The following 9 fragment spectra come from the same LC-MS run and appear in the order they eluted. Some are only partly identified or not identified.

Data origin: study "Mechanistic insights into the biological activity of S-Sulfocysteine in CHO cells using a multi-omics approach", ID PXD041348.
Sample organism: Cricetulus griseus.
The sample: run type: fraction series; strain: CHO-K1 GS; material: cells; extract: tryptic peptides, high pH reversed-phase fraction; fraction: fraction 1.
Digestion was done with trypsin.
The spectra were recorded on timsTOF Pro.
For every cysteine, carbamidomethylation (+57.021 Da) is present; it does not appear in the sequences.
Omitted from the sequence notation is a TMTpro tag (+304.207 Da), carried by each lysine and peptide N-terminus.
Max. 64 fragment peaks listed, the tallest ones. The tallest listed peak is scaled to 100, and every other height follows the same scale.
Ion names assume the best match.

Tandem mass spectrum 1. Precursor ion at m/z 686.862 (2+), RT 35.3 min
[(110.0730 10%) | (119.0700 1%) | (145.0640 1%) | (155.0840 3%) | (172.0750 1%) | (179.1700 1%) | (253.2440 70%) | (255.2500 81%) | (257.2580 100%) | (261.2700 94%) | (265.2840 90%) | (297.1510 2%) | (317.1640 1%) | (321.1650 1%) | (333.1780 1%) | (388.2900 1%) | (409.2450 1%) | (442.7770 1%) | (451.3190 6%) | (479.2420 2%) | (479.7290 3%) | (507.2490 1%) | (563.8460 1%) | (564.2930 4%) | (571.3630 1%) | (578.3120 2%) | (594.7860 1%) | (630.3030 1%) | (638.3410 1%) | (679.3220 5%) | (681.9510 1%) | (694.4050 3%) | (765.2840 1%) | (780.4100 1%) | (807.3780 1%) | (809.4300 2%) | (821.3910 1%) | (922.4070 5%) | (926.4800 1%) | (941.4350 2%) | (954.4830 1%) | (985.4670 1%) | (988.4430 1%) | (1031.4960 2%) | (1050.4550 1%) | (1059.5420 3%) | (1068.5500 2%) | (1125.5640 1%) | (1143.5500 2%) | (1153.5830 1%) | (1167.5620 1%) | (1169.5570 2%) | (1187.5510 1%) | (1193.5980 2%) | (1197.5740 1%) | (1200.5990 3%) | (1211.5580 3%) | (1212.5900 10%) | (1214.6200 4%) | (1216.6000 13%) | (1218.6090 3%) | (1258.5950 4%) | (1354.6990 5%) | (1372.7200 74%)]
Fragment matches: 451.32 y1 +K, 694.41 y3 +QD, 809.43 y4 +D, 564.29 b3 +GSD, 679.32 b4 +D, 807.38 b5 +Q, 922.41 b6 +D, 1372.72 p
Best hit: GSDDQDK
Est. probability: 35%
Other candidates: nothing close
Observed mass: 1371.709 Da

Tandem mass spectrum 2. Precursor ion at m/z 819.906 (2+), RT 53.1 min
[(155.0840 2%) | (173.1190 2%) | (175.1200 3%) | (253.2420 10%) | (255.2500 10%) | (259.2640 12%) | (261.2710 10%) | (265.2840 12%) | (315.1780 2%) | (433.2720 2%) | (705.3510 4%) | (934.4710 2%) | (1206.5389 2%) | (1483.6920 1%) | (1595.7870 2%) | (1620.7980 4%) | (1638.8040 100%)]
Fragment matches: 175.12 y1 +R, 705.35 y7, 1206.54 y12, 433.27 b1 +Q, 1638.80 p
Best hit: QGPTMDGTTAEAR
Est. probability: 90%
Other candidates: nothing close
Calculated mass: 1637.8004 Da
Explained intensity: 63%
Backbone bonds with an ion: 3 of 12
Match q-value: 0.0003
Observed mass: 1637.797 Da

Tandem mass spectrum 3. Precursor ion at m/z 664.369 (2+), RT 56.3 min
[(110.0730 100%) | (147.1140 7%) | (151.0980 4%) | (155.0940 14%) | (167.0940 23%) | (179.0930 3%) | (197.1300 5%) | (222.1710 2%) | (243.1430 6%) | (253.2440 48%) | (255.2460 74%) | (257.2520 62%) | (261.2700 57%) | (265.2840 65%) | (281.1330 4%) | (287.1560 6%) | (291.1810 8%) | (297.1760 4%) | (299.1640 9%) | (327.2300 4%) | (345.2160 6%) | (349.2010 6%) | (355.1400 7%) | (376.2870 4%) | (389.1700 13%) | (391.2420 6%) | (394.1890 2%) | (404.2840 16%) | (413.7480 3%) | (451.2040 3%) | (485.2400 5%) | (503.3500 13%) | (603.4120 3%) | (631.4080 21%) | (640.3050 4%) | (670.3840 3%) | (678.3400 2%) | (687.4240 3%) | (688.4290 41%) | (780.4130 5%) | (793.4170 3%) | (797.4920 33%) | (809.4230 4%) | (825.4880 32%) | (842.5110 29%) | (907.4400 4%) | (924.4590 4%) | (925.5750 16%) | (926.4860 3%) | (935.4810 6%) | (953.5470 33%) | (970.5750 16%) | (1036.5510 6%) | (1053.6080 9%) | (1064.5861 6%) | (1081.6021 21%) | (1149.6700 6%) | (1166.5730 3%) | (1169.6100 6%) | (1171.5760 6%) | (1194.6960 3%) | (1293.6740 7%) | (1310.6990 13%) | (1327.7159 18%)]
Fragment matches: 640.31 y5, 924.46 y8 +VQG, 404.28 b1 +V, 503.35 b2 +V, 631.41 b3 +Q, 688.43 b4 +G, 825.49 b5 +H, 953.55 b6 +Q, 1081.60 b7 +Q, 1194.70 b8 +L, 485.24 y4-H2O, 1064.59 b7-NH3, 376.29 a1, 603.41 a3, 797.49 a5, 1053.61 a7, 451.20 int QGHQ, 110.07 imm. H
Best hit: VVQGHQQLD
Est. probability: 99%
Other candidates: nothing close
Calculated mass: 1326.7217 Da
Explained intensity: 37%
Backbone bonds with an ion: 8 of 8
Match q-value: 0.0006
Source protein: Ubiquitin-like modifier-activating enzyme 1 (Uba1, G3IBG3)
Observed mass: 1326.723 Da
Termini: one end was not made by the enzyme

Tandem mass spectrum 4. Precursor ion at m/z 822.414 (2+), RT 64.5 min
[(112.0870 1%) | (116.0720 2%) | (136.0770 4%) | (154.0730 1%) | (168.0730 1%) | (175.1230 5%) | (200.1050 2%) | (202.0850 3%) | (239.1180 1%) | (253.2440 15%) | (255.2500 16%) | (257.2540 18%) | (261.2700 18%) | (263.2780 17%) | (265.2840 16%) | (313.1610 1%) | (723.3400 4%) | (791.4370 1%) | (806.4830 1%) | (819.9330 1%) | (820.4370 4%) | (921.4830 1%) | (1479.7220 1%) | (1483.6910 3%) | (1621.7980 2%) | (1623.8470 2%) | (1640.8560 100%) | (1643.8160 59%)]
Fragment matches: 723.34 y6, 921.48 b6, 1643.82 p, 112.09 imm. R-NH3, 136.08 imm. Y
Best hit: SSEVVDSNPYSR
Est. probability: 60%
Other candidates: nothing close
Observed mass: 1642.813 Da

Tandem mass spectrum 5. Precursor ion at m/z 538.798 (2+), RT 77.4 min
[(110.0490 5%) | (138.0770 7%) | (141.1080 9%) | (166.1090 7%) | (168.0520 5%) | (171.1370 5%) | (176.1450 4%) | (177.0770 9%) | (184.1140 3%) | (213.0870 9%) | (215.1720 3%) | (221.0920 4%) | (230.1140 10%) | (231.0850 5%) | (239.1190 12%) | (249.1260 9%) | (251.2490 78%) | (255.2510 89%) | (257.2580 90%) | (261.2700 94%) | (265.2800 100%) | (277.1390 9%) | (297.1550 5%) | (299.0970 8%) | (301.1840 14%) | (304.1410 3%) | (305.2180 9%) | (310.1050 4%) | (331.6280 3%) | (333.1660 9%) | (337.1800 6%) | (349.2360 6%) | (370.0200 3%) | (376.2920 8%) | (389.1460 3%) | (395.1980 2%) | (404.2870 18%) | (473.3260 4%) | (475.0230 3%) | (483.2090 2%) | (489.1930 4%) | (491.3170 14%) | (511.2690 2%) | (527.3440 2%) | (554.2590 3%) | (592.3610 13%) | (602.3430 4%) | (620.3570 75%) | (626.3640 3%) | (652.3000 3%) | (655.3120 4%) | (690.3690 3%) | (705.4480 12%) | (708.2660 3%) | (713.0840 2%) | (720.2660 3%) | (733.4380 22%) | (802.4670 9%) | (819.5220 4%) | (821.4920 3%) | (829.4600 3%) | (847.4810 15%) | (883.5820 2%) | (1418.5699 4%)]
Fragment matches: 230.11 y2 +PN, 404.29 b1 +V, 491.32 b2 +S, 620.36 b3 +E, 733.44 b4 +L, 847.48 b5 +N, 213.09 y2-NH3, 655.31 y6-H2O, 602.34 b3-H2O, 829.46 b5-H2O, 376.29 a1, 592.36 a3, 705.45 a4
Best hit: VSELNPN
Est. probability: 90%
Other candidates: nothing close
Calculated mass: 1075.5834 Da
Explained intensity: 23%
Backbone bonds with an ion: 5 of 6
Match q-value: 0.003
Source protein: La-related protein 4B isoform X1 (Larp4b, A0A9J7FI18)
Observed mass: 1075.581 Da
Termini: one end was not made by the enzyme

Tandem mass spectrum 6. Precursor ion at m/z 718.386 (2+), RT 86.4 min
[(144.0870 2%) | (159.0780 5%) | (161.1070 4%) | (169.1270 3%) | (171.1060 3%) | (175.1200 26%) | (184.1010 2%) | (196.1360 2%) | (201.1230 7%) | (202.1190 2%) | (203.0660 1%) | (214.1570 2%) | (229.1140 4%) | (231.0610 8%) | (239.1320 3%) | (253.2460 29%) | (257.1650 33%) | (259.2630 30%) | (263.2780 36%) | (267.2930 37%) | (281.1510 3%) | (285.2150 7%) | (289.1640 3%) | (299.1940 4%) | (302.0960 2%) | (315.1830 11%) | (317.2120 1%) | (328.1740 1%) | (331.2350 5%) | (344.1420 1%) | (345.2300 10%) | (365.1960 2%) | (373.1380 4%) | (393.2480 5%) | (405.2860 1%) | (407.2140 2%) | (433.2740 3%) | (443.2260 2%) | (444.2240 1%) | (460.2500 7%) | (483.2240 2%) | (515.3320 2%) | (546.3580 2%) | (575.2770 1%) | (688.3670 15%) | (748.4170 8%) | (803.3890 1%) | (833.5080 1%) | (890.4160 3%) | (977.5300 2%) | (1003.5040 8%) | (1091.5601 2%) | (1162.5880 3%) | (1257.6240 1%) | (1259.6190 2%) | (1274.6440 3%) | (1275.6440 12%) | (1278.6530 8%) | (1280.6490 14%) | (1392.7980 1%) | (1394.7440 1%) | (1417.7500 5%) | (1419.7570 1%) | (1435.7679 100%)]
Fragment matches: 175.12 y1 +R, 345.23 y3 +AV, 460.25 y4 +D, 575.28 y5 +D, 688.37 y6 +I, 803.39 y7 +D, 890.42 y8 +S, 1003.50 y9 +I, 433.27 b1 +Q, 546.36 b2 +I, 748.42 b4 +SD, 1091.56 b7 +IDD, 1162.59 b8 +A, 257.17 y2-NH3, 443.23 y4-NH3, 405.29 a1, 1435.77 p, 302.10 int DDA
Best hit: QISDIDDAVR
Est. probability: 99%
Other candidates: nothing close
Calculated mass: 1434.7639 Da
Explained intensity: 44%
Backbone bonds with an ion: 9 of 9
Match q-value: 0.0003
Observed mass: 1434.757 Da
Termini: one end was not made by the enzyme

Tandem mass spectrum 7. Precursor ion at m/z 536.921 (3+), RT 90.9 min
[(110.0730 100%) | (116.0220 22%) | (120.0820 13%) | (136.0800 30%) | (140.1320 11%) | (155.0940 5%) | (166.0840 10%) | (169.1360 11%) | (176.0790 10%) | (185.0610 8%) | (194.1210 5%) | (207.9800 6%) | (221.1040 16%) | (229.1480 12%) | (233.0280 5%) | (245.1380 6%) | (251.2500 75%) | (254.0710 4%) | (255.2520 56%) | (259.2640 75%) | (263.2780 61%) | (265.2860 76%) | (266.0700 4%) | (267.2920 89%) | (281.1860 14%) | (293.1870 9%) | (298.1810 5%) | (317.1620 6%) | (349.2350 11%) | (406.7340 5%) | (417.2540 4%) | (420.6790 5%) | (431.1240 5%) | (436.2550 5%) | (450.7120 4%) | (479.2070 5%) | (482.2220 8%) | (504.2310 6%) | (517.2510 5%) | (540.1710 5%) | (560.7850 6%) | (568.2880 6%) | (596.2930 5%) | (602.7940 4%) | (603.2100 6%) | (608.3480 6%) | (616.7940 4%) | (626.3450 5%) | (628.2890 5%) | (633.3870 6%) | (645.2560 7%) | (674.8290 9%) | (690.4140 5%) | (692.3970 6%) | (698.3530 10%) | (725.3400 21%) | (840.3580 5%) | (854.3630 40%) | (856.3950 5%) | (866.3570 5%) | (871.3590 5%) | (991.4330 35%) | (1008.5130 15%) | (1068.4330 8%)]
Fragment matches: 436.26 b1 +M, 596.29 b2 +C, 725.34 b3 +E, 854.36 b4 +E, 991.43 b5 +H, 616.79 b7 2+ +QL, 568.29 a2, 110.07 imm. H
Best hit: MCEEHQLCVV
Est. probability: 55%
Other candidates: nothing close
Observed mass: 1607.741 Da

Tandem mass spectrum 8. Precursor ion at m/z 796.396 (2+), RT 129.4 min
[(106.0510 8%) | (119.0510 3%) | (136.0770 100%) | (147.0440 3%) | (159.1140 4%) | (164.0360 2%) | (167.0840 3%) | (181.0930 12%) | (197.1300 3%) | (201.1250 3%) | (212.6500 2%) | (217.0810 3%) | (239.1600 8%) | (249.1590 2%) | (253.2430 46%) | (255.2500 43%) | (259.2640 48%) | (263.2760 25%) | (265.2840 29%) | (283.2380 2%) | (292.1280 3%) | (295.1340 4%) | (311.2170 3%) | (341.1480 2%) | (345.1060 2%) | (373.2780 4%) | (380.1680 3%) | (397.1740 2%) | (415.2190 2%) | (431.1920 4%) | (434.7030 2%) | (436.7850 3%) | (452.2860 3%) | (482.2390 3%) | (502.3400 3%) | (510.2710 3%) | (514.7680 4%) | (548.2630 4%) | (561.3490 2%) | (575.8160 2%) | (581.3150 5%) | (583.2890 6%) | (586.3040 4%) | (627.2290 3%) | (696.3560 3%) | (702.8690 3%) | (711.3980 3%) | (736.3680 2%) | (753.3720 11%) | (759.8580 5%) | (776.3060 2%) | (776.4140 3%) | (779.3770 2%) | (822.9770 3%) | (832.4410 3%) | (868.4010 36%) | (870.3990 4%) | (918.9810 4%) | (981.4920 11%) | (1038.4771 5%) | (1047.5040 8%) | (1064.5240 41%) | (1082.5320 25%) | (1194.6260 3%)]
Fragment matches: 106.05 y1 +S, 397.17 y3 +YQ, 452.29 b1 +F, 581.32 b2 +E, 696.36 b3 +D, 753.37 b4 +G, 868.40 b5 +D, 981.49 b6 +L, 1082.53 b7 +T, 217.08 y2-NH3, 1064.52 b7-H2O, 292.13 int YQ, 136.08 imm. Y
Best hit: FEDGDLTLYQS
Est. probability: 99%
Other candidates: nothing close
Calculated mass: 1590.7738 Da
Explained intensity: 42%
Backbone bonds with an ion: 9 of 10
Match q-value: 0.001
Observed mass: 1590.777 Da
Termini: one end was not made by the enzyme

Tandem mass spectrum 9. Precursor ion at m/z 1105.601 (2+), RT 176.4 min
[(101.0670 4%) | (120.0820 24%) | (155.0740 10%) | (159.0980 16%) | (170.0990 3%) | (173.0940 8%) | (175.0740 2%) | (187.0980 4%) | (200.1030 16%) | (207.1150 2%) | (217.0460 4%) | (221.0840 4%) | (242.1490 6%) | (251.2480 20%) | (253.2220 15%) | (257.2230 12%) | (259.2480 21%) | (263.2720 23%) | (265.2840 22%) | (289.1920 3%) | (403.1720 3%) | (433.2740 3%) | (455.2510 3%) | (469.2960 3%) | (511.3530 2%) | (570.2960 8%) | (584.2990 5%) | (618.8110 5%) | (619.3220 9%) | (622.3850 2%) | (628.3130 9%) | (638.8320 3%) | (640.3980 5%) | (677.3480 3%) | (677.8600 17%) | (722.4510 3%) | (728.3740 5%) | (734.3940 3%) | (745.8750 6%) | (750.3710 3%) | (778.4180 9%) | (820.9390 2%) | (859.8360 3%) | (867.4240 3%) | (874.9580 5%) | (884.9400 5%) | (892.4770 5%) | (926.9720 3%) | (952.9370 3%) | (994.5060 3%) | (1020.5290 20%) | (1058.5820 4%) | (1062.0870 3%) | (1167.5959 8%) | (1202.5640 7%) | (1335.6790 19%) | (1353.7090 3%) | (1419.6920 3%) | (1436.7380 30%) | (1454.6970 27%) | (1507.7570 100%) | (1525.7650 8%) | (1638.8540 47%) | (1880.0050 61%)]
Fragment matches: 778.42 b3 +TWW, 892.48 b4 +N, 1020.53 b5 +Q, 1167.60 b6 +F, 1353.71 b8 +SV, 1525.77 b10 +TA, 1638.85 b11 +L, 1880.01 b13 +QL, 200.10 y2-H2O, 1335.68 b8-H2O, 1436.74 b9-H2O, 1507.76 b10-H2O, 173.09 int TA, 242.15 int LQ, 120.08 imm. F
Best hit: TWWNQFSVTALQLLQA
Est. probability: 99%
Other candidates: nothing close
Calculated mass: 2209.1856 Da
Explained intensity: 52%
Backbone bonds with an ion: 8 of 15
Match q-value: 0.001
Observed mass: 2209.187 Da
Termini: one end was not made by the enzyme